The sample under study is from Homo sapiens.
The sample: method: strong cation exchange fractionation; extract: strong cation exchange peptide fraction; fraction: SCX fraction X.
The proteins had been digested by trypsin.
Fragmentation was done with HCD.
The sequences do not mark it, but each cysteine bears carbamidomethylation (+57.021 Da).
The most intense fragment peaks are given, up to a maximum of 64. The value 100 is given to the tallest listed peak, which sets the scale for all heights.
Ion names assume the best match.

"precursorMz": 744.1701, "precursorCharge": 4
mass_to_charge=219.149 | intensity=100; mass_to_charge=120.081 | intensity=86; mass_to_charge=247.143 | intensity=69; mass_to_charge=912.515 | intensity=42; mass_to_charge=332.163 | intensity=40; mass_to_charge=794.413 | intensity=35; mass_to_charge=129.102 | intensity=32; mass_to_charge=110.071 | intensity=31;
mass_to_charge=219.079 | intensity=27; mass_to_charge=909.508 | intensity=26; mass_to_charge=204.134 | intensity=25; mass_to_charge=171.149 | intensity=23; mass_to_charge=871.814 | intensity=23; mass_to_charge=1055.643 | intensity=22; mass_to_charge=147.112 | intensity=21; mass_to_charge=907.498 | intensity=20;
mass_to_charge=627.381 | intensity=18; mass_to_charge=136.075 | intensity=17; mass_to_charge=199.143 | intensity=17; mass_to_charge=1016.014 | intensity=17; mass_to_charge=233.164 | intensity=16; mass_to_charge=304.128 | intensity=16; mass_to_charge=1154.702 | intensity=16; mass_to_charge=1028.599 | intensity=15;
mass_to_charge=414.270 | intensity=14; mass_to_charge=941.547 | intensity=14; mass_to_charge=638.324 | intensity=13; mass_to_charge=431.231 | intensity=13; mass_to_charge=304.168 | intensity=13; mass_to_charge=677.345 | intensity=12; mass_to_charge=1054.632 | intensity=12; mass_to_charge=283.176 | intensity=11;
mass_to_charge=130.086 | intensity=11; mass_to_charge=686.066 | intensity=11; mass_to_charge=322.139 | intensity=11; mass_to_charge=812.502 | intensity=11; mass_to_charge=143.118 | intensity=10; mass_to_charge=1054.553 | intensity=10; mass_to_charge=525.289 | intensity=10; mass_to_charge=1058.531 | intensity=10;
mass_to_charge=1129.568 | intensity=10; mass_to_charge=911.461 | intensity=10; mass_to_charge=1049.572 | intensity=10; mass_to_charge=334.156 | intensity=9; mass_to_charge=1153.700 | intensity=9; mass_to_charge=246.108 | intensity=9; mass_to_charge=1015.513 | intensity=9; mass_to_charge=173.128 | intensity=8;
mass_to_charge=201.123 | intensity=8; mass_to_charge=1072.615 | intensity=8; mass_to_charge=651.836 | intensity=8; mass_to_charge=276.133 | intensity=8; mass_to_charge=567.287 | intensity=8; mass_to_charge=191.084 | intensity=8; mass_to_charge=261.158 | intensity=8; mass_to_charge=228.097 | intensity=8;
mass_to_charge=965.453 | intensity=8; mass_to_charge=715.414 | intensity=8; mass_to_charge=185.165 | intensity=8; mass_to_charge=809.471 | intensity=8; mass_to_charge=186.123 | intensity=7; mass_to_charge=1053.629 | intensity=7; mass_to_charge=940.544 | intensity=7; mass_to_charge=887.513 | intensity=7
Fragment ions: {"y1 +K": 147.11, "y2 +G": 204.13, "y4 +PL": 414.27, "y6 +VN": 627.38, "y9 +PST": 912.52, "y10 +H": 1049.57, "y10(2+)": 525.29, "y16(2+)": 809.47, "y18(2+) +GV": 887.51, "y21(2+) +PGK": 1028.60, "y21(3+)": 686.07, "y26(3+)": 871.81, "y27(3+) +I": 909.51, "b2 +VF": 247.14, "y1-H2O": 129.10, "y1-NH3": 130.09, "y2-H2O": 186.12, "a2": 219.15, "internal-VV-CO": 171.15, "internal-LS-CO": 173.13, "internal-VV": 199.14, "internal-LS": 201.12, "internal-FI-CO": 233.16, "internal-FI": 261.16, "internal-PGK": 283.18, "imm H": 110.07, "imm F": 120.08}
Assignment: VFIDQNLSPGKGVVSLVAVHPSTVNPLGK picked at isotope +1 (fairly high)
Modified residues: none
Bond coverage: 11 of 28
Organism: Homo sapiens